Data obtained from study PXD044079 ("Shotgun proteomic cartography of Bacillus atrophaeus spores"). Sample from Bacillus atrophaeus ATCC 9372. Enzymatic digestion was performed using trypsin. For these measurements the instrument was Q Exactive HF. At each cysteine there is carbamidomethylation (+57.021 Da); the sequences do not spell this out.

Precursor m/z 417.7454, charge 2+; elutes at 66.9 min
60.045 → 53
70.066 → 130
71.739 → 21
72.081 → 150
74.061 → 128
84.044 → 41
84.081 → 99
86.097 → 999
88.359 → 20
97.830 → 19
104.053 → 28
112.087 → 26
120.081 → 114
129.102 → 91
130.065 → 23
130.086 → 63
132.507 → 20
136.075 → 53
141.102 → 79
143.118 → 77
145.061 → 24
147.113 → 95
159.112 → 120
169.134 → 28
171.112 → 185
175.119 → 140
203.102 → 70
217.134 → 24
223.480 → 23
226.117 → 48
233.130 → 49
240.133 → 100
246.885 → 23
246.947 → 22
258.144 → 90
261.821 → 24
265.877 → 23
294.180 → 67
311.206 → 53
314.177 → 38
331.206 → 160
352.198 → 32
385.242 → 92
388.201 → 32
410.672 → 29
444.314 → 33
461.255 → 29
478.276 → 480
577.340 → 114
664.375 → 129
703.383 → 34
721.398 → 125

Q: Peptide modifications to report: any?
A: No modification to report.

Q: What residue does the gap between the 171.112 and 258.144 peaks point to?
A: The spacing of 87.032 matches serine (S), whose residue mass is 87.032.

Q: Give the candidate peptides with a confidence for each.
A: LGSVFGVR
Confidence: almost certain, 99%

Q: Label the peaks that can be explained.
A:
175.119: y1
331.206: y3
478.276: y4
577.340: y5
664.375: y6
721.398: y7
171.112: b2
258.144: b3
314.177: y3-NH3
461.255: y4-NH3
703.383: y7-H2O
352.198: y7-H2O++
240.133: b3-H2O
143.118: a2
145.061: internal GS
60.045: immonium S
72.081: immonium V
86.097: immonium L/I
112.087: immonium R-NH3
120.081: immonium F

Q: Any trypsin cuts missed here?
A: No missed sites.

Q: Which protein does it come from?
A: Glutamyl aminopeptidase (BATR1942_12735, A0ABM5M0B0), residues 45 to 52.